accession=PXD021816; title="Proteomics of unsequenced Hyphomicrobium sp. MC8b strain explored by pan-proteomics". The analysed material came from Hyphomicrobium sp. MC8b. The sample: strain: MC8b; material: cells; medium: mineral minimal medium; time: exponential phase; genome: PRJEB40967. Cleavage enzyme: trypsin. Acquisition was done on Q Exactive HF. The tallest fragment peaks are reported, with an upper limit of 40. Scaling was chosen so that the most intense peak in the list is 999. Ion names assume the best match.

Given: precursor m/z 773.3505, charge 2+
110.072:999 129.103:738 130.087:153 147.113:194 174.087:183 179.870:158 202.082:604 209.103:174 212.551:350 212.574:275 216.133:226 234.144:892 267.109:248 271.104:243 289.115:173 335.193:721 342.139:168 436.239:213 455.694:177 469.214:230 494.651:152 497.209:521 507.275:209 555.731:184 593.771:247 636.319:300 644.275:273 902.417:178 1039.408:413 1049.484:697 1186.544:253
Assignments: y1 +K (147.113), y2 +S (234.144), y3 +T (335.193), y4 +T (436.239), y5 +A (507.275), y6 +E (636.319), y8 +EH (902.417), y9 +F (1049.484), y10 +H (1186.544), y10^2 (593.771), b2 +NS (202.082), b3 +S (289.115), b5 +AH (497.209), b6 +F (644.275), b8^2 +EH (455.694), b9 +E (1039.408), b10^2 +A (555.731), y1-H2O (129.103), y1-NH3 (130.087), y2-H2O (216.133), b3-H2O (271.104), b4-H2O (342.139), a2 (174.087), a5 (469.214), AH internal (209.103), EH internal (267.109), imm(H) (110.072)
Interpretation: NSSAHFEHEATTSK (confident)
Molecular formula: C64H96N20O25 | Error: +0.6 ppm | Bond coverage: 11 of 13 | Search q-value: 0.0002